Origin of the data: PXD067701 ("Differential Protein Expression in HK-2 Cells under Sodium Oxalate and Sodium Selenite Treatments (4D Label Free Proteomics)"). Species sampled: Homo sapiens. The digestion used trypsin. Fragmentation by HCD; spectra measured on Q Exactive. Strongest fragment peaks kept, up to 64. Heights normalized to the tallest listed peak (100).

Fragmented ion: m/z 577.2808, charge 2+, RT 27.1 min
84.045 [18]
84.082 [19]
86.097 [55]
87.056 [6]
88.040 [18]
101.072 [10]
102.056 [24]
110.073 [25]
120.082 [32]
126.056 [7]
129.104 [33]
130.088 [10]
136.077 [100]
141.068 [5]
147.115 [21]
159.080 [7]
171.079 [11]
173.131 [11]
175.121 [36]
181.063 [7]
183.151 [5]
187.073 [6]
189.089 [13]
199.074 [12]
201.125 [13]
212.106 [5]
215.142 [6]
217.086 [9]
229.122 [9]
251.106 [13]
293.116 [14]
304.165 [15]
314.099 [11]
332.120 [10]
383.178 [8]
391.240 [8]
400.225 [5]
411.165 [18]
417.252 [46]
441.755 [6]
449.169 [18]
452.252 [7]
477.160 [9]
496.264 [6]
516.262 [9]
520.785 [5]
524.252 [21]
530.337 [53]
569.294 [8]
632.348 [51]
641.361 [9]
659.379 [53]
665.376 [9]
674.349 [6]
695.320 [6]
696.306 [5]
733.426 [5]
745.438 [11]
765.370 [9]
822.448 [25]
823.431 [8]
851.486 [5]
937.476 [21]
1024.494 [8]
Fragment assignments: 175.121 [y1+]; 304.165 [y2+]; 417.252 [y3+]; 530.337 [y4+]; 659.379 [y5+]; 822.448 [y6+]; 937.476 [y7+]; 217.086 [b2+]; 400.225 [y3-NH3+]; 199.074 [b2-H2O+]; 314.099 [b3-H2O+]; 102.056 [a1+]; 189.089 [a2+]; 293.116 [int YE]; 84.045 [imm(E-H2O)]; 86.097 [imm(L/I)]; 88.040 [imm(D)]; 136.077 [imm(Y)]
Best hit: ESDYEILER (almost certain)
Mods: none | Chemical formula: C49H76N12O20 | Theoretical neutral mass: 1152.5299 Da | Mass error: +14.9 ppm | Protein's organism: Homo sapiens | Neutral mass: 1152.547 Da | Stretches of unproven order: E1-S2